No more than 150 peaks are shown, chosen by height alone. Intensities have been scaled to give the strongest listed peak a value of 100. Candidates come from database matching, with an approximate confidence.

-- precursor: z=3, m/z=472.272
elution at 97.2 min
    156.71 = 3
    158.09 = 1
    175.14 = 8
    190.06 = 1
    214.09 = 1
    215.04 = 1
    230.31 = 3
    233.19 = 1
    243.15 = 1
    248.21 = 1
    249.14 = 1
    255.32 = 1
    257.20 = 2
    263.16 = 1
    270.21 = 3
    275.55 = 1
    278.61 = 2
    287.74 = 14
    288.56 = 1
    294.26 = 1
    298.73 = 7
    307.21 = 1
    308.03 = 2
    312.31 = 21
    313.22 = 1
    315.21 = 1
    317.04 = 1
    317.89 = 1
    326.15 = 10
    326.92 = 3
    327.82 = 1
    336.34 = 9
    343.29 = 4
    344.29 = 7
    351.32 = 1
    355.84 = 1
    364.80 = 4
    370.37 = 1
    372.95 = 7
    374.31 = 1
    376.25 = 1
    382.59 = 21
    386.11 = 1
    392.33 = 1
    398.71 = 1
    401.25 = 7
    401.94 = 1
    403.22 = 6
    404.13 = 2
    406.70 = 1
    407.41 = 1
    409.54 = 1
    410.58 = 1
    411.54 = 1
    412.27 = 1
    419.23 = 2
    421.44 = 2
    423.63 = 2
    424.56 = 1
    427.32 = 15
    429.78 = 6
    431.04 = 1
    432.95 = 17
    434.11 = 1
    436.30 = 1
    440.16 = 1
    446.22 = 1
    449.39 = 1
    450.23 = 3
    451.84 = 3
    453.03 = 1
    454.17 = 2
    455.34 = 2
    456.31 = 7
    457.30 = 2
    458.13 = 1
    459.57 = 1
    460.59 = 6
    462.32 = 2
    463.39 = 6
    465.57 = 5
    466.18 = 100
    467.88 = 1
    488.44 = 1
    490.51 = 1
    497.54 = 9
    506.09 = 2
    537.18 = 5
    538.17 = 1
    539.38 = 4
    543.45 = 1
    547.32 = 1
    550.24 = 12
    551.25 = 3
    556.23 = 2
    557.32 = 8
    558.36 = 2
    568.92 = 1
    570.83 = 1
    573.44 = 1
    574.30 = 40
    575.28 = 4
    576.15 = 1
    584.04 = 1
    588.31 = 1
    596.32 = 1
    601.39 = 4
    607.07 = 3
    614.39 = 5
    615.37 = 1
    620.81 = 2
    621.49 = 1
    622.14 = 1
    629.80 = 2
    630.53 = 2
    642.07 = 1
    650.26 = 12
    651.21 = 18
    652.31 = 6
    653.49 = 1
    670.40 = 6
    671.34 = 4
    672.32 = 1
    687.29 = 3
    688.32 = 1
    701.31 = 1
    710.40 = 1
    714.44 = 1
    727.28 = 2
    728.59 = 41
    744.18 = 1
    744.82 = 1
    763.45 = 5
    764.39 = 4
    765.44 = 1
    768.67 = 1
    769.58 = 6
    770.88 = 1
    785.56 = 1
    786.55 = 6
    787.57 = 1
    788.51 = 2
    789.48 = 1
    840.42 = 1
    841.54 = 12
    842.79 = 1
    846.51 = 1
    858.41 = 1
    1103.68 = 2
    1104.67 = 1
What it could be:
* (tmt)-LLTGGGLFDHR, probability 99%
Mods: a TMT 6/10/11-plex tag on the N-terminus
Chemical formula: C61[13C]4H104N17[15N]O17
Monoisotopic mass: 1413.7931 Da
Share of listed intensity explained: 51%
Bonds covered: 10 of 10
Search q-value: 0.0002
Precursor neutral mass: 1413.794 Da
Annotation: [(156.71, "y2^2"), (175.14, "y1"), (287.74, "y4^2"), (312.31, "y2"), (336.34, "b5^2"), (343.29, "b1"), (344.29, "y5^2"), (372.95, "y6^2"), (401.25, "y7^2"), (427.32, "y3"), (429.78, "y8^2"), (456.31, "b2"), (457.30, "b2 iso1"), (466.18, "prec-H2O^3"), (539.38, "b3-H2O"), (574.30, "y4"), (575.28, "y4 iso1"), (614.39, "b4"), (615.37, "b4 iso1"), (687.29, "y5"), (688.32, "y5 iso1"), (728.59, "b6"), (841.54, "b7"), (1103.68, "b9"), (1104.67, "b9 iso1")]

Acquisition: The sample was obtained from Paratrimastix pyriformis. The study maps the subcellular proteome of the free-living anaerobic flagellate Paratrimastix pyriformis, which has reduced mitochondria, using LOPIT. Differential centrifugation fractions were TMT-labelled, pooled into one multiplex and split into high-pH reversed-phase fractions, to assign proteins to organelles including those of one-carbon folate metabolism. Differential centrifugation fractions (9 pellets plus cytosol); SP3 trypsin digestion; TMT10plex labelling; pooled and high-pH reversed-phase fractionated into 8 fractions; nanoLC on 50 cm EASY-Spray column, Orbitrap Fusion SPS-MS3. Experimental condition: material: cells; tmt channels: differential centrifugation subcellular fractions (LOPIT). Digestion: trypsin. The mass spectrometer used was Orbitrap Fusion, with CID as the fragmentation method. Low-resolution MS/MS; allow 0.5 m/z on fragment masses.